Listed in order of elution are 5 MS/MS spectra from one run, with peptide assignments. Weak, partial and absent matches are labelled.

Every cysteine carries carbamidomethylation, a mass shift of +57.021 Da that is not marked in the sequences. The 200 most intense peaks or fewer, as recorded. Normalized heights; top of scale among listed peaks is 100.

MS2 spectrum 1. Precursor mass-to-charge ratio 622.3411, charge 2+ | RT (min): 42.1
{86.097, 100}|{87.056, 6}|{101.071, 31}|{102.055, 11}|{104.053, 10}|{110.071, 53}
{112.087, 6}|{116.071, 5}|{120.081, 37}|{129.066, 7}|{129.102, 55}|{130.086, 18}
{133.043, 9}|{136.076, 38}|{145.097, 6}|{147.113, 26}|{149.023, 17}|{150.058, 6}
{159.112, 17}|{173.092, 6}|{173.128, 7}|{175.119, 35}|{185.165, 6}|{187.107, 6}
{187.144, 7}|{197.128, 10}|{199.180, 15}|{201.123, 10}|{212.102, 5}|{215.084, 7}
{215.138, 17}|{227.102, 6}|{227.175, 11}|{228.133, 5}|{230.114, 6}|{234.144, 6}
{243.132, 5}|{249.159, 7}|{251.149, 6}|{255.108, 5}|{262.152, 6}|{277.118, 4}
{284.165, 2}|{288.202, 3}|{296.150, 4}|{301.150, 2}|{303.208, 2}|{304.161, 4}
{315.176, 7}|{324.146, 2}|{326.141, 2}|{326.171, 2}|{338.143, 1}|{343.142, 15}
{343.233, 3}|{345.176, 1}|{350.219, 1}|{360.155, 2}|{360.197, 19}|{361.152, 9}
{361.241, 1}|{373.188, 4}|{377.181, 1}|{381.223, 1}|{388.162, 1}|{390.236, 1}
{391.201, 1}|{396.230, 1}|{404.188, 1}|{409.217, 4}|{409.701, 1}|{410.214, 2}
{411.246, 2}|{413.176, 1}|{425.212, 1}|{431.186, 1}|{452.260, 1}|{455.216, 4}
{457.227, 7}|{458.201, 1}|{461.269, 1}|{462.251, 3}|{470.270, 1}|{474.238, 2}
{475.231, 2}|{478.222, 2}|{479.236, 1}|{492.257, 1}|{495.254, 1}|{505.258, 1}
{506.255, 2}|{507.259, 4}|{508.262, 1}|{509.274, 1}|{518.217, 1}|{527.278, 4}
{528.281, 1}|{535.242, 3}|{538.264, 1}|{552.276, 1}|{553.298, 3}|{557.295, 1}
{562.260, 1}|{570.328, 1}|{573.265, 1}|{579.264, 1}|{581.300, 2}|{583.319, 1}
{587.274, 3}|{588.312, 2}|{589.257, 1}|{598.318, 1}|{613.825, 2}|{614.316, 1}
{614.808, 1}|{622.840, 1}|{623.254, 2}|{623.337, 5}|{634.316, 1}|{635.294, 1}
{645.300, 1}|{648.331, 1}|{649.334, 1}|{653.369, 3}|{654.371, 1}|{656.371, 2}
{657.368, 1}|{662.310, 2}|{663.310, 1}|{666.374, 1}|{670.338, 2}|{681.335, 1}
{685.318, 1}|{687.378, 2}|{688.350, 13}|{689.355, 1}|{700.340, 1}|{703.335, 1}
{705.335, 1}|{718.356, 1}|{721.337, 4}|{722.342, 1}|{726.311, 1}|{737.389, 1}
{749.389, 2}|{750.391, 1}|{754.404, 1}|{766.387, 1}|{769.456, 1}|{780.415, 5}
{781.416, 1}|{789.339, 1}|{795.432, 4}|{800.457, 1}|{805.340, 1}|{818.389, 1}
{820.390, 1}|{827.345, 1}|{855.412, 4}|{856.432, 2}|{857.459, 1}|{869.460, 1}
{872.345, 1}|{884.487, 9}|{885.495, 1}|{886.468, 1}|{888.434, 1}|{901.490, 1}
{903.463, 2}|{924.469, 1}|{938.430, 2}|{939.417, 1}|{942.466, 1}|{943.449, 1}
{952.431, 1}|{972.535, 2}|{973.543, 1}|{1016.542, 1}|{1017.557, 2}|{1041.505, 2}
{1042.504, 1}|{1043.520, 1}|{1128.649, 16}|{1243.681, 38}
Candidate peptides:
1. DRATLVLDGQR	0.99
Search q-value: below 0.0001
Annotation: imm(L/I) = 86.097; imm(Q) = 101.071; imm(R-NH3) = 112.087; y1 = 175.119; b2-NH3 = 255.108; a3 = 315.176; b3-NH3 = 326.141; y3 = 360.197; y4-NH3 = 458.201; b9-H2O²⁺ = 462.251; y4 = 475.231; b5 = 557.295; y5 = 588.312; precursor-NH3²⁺ = 613.825; b6 = 656.371; y6 = 687.378; b7 = 769.456; y7 = 800.457; b8 = 884.487; b8 M+1 = 885.495; b9-NH3 = 924.469; y9 = 972.535; y9 M+1 = 973.543; y10 = 1128.649; precursor = 1243.681

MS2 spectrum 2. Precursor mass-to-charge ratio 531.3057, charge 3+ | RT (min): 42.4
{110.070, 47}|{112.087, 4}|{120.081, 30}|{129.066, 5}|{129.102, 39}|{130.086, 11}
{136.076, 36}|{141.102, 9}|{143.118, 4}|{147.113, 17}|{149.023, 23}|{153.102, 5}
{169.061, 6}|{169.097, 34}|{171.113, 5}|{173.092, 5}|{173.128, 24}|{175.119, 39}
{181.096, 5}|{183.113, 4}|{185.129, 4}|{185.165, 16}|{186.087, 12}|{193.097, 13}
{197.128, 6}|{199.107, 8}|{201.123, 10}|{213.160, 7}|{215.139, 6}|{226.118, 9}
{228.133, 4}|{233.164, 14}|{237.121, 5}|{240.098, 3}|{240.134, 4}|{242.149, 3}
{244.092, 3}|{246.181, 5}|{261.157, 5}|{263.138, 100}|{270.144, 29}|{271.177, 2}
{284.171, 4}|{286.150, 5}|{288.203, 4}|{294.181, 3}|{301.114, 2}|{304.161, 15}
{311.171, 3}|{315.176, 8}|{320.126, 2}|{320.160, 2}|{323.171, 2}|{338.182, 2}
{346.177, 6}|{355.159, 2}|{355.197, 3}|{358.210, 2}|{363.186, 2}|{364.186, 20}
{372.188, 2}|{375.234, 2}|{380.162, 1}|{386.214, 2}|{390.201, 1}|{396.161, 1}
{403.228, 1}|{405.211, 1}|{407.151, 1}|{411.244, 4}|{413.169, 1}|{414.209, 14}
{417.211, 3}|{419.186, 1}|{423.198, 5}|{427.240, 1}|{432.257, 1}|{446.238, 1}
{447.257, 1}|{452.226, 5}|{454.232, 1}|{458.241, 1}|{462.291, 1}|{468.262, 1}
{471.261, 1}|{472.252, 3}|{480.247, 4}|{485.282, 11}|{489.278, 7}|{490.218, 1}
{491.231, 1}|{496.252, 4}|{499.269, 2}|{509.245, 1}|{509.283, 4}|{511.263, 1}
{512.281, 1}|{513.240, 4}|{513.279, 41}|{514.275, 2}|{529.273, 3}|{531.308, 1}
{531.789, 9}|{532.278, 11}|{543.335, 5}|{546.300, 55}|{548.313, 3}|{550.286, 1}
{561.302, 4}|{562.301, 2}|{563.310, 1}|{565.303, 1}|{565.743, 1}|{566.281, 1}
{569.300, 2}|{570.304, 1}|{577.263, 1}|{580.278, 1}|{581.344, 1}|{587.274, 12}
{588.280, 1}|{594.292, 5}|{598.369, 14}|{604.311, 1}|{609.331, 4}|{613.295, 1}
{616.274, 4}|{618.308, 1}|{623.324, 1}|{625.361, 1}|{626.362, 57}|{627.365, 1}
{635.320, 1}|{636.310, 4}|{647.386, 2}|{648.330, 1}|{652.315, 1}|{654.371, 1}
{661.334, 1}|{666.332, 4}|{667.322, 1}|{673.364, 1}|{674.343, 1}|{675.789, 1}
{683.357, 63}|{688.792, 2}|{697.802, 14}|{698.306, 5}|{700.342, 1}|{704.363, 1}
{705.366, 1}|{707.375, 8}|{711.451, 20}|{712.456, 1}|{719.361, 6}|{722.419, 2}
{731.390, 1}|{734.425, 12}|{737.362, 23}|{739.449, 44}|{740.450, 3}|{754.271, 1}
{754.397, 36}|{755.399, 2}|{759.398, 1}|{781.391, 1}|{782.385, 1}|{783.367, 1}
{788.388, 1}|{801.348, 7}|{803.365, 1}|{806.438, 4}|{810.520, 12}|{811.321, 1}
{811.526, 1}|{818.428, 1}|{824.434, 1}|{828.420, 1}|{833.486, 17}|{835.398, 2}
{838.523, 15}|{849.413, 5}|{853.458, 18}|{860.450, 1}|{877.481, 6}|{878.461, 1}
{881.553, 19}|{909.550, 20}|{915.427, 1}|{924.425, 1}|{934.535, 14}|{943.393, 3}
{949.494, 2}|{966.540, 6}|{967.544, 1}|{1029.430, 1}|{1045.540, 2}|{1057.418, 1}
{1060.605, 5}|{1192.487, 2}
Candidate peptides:
1. REQVLIVAHGNSLR	0.99
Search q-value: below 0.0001
Annotation: imm(H) = 110.070; imm(R-NH3) = 112.087; y1 = 175.119; y2-NH3 = 271.177; b2 = 286.150; y2 = 288.203; y3-NH3 = 358.210; int(GNSL) = 372.188; y3 = 375.234; a3 = 386.214; int(HGNS) = 396.161; b7-NH3²⁺ = 411.244; b3 = 414.209; y8²⁺ = 427.240; y4-H2O = 471.261; y4-NH3 = 472.252; a4 = 485.282; y4 = 489.278; b4-NH3 = 496.252; b4 = 513.279; y5-NH3 = 529.273; precursor³⁺ = 531.308; y5 = 546.300; y11-NH3²⁺ = 581.344; a5 = 598.369; b5 = 626.362; b5 M+1 = 627.365; y6-NH3 = 666.332; y6 = 683.357; a6 = 711.451; a6 M+1 = 712.456; b6-NH3 = 722.419; y7-NH3 = 737.362; b6 = 739.449; b6 M+1 = 740.450; y7 = 754.397; y7 M+1 = 755.399; a7 = 810.520; a7 M+1 = 811.526; b7 = 838.523; y8 = 853.458; a8 = 881.553; b8 = 909.550; y9 = 966.540; y9 M+1 = 967.544

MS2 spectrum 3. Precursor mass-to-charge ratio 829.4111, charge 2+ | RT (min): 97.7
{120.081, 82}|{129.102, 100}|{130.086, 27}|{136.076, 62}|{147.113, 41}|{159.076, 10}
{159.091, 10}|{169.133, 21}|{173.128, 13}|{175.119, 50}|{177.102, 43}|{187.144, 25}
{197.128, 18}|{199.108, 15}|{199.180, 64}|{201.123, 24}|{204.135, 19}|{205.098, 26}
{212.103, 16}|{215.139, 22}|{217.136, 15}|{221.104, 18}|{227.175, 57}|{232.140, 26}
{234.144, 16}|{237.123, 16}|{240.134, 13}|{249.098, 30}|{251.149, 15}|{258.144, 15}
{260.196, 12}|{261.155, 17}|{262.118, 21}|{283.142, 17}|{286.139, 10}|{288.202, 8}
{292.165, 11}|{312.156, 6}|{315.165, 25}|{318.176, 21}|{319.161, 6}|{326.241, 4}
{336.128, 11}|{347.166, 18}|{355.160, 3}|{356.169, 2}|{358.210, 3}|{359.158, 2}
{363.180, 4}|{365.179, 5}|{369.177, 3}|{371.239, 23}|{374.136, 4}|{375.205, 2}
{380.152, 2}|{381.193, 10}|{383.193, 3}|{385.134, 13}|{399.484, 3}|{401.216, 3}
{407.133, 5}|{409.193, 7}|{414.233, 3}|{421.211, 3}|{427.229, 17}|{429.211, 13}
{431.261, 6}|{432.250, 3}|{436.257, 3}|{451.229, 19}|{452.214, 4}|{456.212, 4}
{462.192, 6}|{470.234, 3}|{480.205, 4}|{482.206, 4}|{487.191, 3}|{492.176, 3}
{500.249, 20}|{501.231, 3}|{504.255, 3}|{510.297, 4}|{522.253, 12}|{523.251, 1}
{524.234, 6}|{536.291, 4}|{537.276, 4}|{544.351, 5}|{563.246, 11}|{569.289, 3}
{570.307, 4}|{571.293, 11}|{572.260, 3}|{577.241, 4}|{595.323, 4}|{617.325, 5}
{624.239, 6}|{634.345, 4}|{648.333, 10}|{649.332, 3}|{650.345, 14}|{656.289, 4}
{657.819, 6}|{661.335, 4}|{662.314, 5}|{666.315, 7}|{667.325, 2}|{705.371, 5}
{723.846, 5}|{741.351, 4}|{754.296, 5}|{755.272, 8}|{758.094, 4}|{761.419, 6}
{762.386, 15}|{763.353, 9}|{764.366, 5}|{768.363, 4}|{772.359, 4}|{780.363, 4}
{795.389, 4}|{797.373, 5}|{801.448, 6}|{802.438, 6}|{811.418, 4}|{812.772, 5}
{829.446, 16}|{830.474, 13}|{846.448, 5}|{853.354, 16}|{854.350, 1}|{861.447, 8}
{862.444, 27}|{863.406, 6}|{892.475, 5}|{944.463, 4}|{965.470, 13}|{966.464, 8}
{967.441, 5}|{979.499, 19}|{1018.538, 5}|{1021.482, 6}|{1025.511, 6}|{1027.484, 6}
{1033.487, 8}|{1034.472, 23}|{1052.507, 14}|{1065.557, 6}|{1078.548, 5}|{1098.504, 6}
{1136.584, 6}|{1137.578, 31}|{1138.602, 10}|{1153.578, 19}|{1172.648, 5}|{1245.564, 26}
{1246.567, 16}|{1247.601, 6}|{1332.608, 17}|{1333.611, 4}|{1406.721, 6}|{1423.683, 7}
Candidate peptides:
1. (-17.03)-QHSSSNMVIM(+15.99)LIGNK	0.80
2. (-17.03)-QHSSSNM(+15.99)VIMLIGNK	0.10
Too few site-determining ions to place the modification firmly.
Annotation for the first candidate: y1-H2O = 129.102; y1-NH3 = 130.086; y1 = 147.113; a2 = 221.104; b2 = 249.098; y2 = 261.155; y3 = 318.176; b3 = 336.128; y4-NH3 = 414.233; y4 = 431.261; b5-H2O = 492.176; y5 = 544.351; b6 = 624.239; b12-NH3²⁺ = 662.314; y13²⁺ = 705.371; b7 = 755.272; b9 = 967.441

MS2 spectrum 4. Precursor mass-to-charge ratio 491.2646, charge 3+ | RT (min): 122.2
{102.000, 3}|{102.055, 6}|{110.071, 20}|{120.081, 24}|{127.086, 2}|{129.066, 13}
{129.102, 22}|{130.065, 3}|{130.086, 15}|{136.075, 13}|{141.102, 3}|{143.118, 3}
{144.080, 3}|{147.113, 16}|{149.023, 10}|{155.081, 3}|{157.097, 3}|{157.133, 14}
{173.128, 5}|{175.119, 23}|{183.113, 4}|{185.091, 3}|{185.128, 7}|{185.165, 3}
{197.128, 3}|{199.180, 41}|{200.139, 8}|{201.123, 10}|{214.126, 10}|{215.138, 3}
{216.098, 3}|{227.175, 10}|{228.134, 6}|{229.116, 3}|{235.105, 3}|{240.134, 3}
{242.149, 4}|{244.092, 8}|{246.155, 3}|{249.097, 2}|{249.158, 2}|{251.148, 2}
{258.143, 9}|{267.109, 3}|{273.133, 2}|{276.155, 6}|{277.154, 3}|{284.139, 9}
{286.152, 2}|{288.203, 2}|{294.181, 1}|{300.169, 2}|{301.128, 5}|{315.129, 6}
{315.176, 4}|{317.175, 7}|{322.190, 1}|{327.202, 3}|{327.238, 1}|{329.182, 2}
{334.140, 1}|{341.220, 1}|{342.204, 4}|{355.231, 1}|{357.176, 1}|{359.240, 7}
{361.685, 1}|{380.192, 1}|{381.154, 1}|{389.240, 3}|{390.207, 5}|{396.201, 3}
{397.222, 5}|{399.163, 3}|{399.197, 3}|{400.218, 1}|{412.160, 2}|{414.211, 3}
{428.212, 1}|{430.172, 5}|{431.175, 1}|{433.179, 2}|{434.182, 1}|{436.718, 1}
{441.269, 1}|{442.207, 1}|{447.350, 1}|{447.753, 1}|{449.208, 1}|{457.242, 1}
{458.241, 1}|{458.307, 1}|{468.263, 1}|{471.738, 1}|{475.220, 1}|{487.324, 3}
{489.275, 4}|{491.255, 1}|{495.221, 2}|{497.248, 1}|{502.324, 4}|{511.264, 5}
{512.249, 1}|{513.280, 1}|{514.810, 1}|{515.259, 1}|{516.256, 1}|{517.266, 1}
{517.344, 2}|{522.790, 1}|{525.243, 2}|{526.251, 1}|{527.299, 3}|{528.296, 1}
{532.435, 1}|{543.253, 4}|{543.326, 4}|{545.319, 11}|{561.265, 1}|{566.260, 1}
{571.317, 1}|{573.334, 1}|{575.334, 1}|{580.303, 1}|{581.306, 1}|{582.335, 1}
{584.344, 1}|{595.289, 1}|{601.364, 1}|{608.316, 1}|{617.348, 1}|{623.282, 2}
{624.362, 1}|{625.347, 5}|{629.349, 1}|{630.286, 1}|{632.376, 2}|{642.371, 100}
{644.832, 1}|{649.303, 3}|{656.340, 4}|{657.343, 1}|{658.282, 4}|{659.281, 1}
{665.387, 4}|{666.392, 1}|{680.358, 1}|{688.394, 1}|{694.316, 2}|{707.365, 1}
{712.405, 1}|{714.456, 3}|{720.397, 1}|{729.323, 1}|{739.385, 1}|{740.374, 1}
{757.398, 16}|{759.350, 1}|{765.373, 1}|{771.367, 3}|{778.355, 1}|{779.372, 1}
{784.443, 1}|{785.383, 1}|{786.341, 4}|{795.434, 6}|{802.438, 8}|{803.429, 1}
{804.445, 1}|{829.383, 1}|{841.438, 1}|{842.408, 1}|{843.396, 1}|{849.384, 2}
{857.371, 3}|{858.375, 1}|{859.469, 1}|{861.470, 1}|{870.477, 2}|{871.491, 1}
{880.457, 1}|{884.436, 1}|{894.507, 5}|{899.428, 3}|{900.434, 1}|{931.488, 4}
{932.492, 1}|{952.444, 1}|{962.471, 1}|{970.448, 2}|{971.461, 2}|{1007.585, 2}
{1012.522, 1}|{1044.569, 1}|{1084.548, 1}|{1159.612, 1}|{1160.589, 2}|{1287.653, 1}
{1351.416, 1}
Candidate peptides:
1. IAGADIEHYLLEK	0.99
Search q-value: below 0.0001
Annotation: imm(E) = 102.055; imm(H) = 110.071; y1-H2O = 129.102; y1-NH3 = 130.086; imm(Y) = 136.075; y1 = 147.113; a2 = 157.133; b2 = 185.128; b3 = 242.149; y2-H2O = 258.143; y2 = 276.155; y3 = 389.240; a5 = 400.218; b5 = 428.212; y7-H2O²⁺ = 457.242; y4 = 502.324; y8²⁺ = 522.790; y9²⁺ = 580.303; y5 = 665.387; y5 M+1 = 666.392; y6 = 802.438; y7 = 931.488; y7 M+1 = 932.492; b9-H2O = 952.444; y8 = 1044.569; y11 = 1287.653

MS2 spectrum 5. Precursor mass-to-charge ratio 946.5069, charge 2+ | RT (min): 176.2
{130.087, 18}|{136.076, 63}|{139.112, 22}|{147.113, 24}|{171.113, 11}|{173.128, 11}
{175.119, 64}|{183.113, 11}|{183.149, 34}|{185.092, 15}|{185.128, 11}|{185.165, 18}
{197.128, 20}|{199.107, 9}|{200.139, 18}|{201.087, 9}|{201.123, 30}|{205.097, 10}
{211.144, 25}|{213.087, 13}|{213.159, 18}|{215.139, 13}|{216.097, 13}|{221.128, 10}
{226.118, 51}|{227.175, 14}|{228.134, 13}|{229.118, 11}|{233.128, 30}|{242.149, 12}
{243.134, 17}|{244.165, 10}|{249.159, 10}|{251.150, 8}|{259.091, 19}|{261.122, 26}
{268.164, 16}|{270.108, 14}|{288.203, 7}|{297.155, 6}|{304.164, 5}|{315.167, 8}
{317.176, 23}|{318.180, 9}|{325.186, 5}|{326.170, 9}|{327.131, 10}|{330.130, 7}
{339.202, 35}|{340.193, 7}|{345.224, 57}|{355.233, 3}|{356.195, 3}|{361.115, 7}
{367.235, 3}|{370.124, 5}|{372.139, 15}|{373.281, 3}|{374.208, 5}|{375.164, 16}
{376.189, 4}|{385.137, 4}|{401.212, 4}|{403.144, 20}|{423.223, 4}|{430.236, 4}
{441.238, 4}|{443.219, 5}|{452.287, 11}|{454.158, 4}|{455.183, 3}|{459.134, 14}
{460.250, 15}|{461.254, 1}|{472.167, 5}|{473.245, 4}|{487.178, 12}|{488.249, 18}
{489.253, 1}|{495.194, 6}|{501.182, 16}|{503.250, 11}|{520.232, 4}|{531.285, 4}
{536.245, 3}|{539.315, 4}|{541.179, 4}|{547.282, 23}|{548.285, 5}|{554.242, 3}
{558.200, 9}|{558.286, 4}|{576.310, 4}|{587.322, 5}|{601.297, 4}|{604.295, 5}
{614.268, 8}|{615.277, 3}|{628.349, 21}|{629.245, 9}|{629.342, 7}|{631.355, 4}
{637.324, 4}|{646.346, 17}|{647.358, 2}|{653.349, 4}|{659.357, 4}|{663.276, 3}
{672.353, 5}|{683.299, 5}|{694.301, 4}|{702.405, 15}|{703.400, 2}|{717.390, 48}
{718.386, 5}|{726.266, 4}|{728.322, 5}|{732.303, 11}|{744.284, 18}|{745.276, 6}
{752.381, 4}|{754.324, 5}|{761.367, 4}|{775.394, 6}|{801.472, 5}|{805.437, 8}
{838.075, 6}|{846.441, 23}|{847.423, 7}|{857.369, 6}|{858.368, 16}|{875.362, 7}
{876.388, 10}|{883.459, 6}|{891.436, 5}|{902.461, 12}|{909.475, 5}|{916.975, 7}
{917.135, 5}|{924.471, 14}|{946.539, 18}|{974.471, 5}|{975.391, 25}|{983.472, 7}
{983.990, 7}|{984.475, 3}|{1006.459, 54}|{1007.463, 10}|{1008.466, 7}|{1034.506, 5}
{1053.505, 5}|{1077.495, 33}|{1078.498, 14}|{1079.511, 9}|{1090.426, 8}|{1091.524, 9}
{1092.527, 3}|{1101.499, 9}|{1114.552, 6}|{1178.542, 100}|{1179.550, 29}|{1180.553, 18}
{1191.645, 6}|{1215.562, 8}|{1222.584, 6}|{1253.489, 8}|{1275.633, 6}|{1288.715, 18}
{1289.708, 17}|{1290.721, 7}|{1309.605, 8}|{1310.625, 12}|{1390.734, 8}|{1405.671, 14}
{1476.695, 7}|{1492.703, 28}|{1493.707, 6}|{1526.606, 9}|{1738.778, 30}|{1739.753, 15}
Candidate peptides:
1. YPIETPYNLVAEELIK	0.90
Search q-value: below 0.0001
Annotation: y1-NH3 = 130.087; imm(Y) = 136.076; y1 = 147.113; a2 = 233.128; b2 = 261.122; b3-H2O = 356.195; y3 = 373.281; b3 = 374.208; b4 = 503.250; y10-H2O²⁺ = 587.322; b5 = 604.295; y6 = 702.405; y7 = 801.472; y10 = 1191.645; y11 = 1288.715; y11 M+1 = 1289.708; y11 M+2 = 1290.721

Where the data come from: The biological source of the sample is Schistosoma mansoni. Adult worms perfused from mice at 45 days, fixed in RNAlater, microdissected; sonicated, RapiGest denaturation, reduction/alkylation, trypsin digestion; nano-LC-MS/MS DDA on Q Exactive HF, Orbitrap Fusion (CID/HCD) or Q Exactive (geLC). The peptides result from digestion with trypsin.